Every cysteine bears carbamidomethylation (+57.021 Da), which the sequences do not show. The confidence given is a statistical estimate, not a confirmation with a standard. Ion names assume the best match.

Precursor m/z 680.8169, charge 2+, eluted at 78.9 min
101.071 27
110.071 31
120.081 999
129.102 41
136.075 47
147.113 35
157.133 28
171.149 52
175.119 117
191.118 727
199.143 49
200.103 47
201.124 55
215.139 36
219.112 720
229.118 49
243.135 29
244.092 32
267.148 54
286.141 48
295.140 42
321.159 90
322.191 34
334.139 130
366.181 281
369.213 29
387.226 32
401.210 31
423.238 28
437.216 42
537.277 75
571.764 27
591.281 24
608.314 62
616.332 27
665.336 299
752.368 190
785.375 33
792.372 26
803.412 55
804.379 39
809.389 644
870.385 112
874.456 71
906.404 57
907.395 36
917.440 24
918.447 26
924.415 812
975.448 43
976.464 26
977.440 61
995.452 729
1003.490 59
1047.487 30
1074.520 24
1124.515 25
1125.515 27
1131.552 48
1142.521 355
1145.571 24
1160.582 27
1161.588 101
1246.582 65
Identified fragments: 175.119 y1, 423.238 y3, 537.277 y4, 608.314 y5, 665.336 y6, 752.368 y7, 809.389 y8, 924.415 y9, 995.452 y10, 1142.521 y11, 571.764 y11 2+, 219.112 b2, 366.181 b3, 437.216 b4, 906.404 y9-H2O, 907.395 y9-NH3, 977.440 y10-H2O, 1124.515 y11-H2O, 191.118 a2, 244.092 int ADG, 334.139 int FAD, 120.081 imm(F), 1125.515 y11-H2O isotope
Ranked matches: {"AFFADGSGANTFR": "very high"}
Elemental formula: C61H85N17O19
Cleavages seen: 10 of 12
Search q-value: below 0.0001
Further peaks fit a co-eluting peptide: IDGAEAADEIIDK, 2+, precursor 680.34. Ions: 147.113 y1, 229.118 b2, 286.141 b3, 803.412 y7, 874.456 y8, 1003.490 y9, 1131.552 y11, 1246.582 y12

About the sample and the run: The digesting enzyme was trypsin. Acquisition: HCD on Orbitrap Exploris 480.